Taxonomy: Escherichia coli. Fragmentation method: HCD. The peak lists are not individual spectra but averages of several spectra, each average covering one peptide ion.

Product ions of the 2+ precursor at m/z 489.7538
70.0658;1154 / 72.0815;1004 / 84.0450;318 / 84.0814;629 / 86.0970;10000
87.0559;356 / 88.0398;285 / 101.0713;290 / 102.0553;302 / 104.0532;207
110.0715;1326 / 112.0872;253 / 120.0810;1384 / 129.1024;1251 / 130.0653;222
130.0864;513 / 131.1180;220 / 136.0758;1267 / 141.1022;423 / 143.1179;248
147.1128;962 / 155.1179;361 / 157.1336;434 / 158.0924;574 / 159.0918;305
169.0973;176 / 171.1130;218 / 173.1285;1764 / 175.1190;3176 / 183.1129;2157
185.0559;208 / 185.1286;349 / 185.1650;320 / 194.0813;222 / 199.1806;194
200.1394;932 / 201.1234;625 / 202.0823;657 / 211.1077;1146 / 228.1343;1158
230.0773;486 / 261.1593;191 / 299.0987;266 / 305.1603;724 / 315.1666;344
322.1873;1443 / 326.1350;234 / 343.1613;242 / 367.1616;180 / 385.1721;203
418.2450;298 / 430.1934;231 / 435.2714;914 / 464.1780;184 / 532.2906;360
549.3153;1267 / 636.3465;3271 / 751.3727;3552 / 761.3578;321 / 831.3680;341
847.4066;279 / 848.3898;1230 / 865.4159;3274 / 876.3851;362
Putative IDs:
#1 LNDSNLFR, probability 99%
Mods: none; Elemental formula: C42H67N13O14; Calculated monoisotopic mass: 977.4930 Da; Bond coverage: 7 of 7; Source protein: Succinate-semialdehyde dehydrogenase [NADP(+)] GabD (gabD, P25526); Taxon: Escherichia coli; Order not shown by the fragments: none
Peak assignments: L/I immonium 86.10; N immonium 87.06; D immonium 88.04; R-NH3 immonium 112.09; F immonium 120.08; y1-NH3 158.09; y1 175.12; a2 200.14; SN internal 202.08; b2-NH3 211.11; b2 228.13; ND internal 230.08; LF internal 261.16; y2-NH3 305.16; a3 315.17; y2 322.19; b3-NH3 326.14; b3 343.16; y3-NH3 418.25; b4 430.19; y3 435.27; y4-NH3 532.29; y4 549.32; y5 636.35; y6 751.37; y7-H2O 847.41; y7-NH3 848.39; y7 865.42